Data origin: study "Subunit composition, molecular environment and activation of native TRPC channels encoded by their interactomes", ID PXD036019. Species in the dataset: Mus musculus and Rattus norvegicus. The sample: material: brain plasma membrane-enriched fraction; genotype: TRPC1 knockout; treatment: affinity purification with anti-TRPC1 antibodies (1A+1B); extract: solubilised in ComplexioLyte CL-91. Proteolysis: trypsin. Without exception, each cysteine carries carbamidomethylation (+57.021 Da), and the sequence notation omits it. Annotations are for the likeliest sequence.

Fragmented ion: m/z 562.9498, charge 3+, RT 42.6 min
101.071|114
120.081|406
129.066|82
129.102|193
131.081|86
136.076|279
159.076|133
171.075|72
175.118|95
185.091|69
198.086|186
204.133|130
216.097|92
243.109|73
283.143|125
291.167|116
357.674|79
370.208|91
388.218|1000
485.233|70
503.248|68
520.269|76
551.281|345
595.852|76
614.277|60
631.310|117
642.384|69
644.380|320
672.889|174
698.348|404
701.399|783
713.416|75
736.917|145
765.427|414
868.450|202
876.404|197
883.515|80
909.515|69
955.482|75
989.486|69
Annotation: 204.13 [y2+ +GK], 291.17 [y3+ +S], 388.22 [y4+ +P], 551.28 [y5+ +Y], 698.35 [y6+ +F], 868.45 [y8+ +GL], 955.48 [y9+ +S], 503.25 [b5+], 876.40 [b9+], 989.49 [b10+ +L], 129.10 [y1-H2O+], 370.21 [y4-H2O+], 485.23 [b5-H2O+], 614.28 [b6-NH3+], 357.67 [b7-H2O++], 131.08 [internal-TG-CO], 159.08 [internal-TG], 185.09 [internal-PS], 101.07 [immonium Q], 120.08 [immonium F], 136.08 [immonium Y]
Match: KDTGTQTSGLFYPSGK (confidence 0.99)
Modifications: none
Elemental formula: C74H115N19O26
Calculated mass: 1685.8261 Da
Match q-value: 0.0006
Protein match: Double zinc ribbon and ankyrin repeat-containing protein 1 (Dzank1, Q8C008)
Observed mass: 1685.828 Da
Residues whose order the peaks leave open: K1-T5, Q6-T7, G15-K16